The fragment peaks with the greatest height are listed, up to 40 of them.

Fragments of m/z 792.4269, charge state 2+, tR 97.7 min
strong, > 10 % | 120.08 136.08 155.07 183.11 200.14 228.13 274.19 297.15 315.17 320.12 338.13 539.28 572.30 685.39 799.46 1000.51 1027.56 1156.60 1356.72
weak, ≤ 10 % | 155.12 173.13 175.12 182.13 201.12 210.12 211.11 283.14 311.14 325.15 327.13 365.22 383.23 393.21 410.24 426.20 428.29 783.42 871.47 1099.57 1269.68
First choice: QVSIEPMPSLLDVR (confidence 99%)
Mods: none
Theoretical neutral mass: 1582.8389 Da
Matched intensity: 61%
Source protein: Dynein regulatory complex protein 11 (IQCA1, Q86XH1)
Location: 532-545
Protein's organism: Homo sapiens
Observed mass: 1582.839 Da
Residues the ladder does not order: Q1-V2, P6-M7, P8-D12
Peak identities:
| m/z | ion |
|---|---|
| 173.13 | internal-SI-CO |
| 175.12 | y1 |
| 183.11 | internal-SI-H2O |
| 200.14 | a2 |
| 201.12 | internal-SI |
| 210.12 | b2-H2O |
| 211.11 | b2-NH3 |
| 228.13 | b2 |
| 274.19 | y2 |
| 297.15 | b3-H2O |
| 315.17 | b3 |
| 410.24 | b4-H2O |
| 539.28 | b5-H2O |
| 685.39 | y6-NH3 |
| 783.42 | prec-H2O++ |
| 799.46 | y7 |
| 1027.56 | y9 |
| 1156.60 | y10 |
| 1269.68 | y11 |
| 1356.72 | y12 |

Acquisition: Sampled organism(s): Homo sapiens. Conditions of this sample: material: ejaculated spermatozoa. Enzyme used for proteolysis: trypsin. Tandem mass spectra were obtained by HCD.